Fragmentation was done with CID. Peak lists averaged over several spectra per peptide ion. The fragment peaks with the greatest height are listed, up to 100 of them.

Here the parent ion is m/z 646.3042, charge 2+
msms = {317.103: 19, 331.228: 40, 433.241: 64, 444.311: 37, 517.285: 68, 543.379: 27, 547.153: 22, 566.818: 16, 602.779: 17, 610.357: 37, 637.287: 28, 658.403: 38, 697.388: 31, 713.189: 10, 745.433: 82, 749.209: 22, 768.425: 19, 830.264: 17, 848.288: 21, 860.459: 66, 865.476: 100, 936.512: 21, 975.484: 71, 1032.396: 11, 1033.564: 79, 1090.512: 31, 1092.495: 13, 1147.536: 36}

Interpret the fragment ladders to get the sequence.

The precursor at m/z 646.3042, charge 2+, has a neutral mass of 1290.594 Da.

y-ion ladder, read starting at the C-terminus, from H2O plus a proton (19.018):
y 331.228: +312.210 = a gap consistent with R + R
y 444.311: +113.083 = L/I
y 543.379: +99.068 = V
y 658.403: +115.024 = D
y 745.433: +87.030 = S
y 860.459: +115.026 = D
y 975.484: +115.025 = D
y 1090.512: +115.028 = D
y 1147.536: +57.024 = G
MH+ exceeds the last y ion by 144.07, corresponding to maybe G + S; order not shown

The b ladder begins at 1.007 (a proton) and is read from the N-terminus:
b 317.103: +316.096 = a gap, not read here
b 547.153: +230.050 = a gap consistent with D + D
b 749.209: +202.056 = maybe D + S; order not shown
b 1032.396: +283.187 = a gap, not read here
MH+ less water exceeds the last b ion by 241.19, corresponding to maybe K + L/I; order not shown

Joining the ladders at b 1032.396 and y 331.228: 71.02 = A

What the steps support is [144.07 Da]GDDDSDVLA[241.19 Da]; they leave the rest open. I and L are not distinguished.

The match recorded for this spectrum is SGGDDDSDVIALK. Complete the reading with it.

The gap of 144.07 is SG, calculated 144.053.
The gap of 241.19 is LK, calculated 241.179.
Calculated mass 1290.594 Da; observed 1290.594 Da.

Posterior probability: 99%
What each peak is: 331.23 -> y3, 444.31 -> y4, 543.38 -> y5, 658.40 -> y6, 745.43 -> y7, 860.46 -> y8, 975.48 -> y9, 1090.51 -> y10, 1147.54 -> y11, 602.78 -> y12 2+, 317.10 -> b4, 547.15 -> b6, 749.21 -> b8, 1032.40 -> b11, 830.26 -> b9-H2O, 637.29 -> precursor-H2O 2+